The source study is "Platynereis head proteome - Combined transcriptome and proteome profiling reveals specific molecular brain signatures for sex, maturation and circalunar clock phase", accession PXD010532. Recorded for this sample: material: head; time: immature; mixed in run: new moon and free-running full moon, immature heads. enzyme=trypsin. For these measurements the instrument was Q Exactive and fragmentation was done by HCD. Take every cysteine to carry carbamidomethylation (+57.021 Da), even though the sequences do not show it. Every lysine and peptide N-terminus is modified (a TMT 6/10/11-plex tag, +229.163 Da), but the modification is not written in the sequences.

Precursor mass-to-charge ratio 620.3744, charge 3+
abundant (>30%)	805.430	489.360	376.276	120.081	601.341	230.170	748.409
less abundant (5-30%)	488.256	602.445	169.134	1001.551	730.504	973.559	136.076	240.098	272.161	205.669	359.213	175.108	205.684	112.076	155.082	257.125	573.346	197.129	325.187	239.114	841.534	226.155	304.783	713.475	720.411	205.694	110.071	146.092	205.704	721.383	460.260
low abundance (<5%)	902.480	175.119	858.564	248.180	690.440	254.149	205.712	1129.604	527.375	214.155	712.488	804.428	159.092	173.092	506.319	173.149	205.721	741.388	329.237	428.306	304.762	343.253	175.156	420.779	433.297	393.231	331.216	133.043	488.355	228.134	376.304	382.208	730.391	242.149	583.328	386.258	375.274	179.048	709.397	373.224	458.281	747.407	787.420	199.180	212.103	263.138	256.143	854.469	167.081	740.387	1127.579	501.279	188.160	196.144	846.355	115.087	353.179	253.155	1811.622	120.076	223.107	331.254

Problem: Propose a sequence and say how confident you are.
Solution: {"EEIFGPVQQIIK": 0.99}

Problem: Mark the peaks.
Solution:
120.08 → imm(F)
155.08 → internal-GP
169.13 → internal-PV-CO
197.13 → internal-PV
214.16 → internal-QI-CO
228.13 → internal-VQ
230.17 → cleaved tag
242.15 → internal-QI
254.15 → internal-GPV
257.13 → internal-QQ
325.19 → internal-PVQ
331.22 → a1
359.21 → b1
376.28 → y1
382.21 → internal-GPVQ
460.26 → a2
488.26 → b2
489.36 → y2
573.35 → a3
583.33 → b3-H2O
601.34 → b3
602.45 → y3
712.49 → y4-H2O
713.48 → y4-NH3
720.41 → a4
730.39 → b4-H2O
730.50 → y4
748.41 → b4
787.42 → b5-H2O
805.43 → b5
841.53 → y5-NH3
858.56 → y5
902.48 → b6
973.56 → a7
1001.55 → b7
1129.60 → b8

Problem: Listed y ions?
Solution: y1, y2, y3, y4 and y5.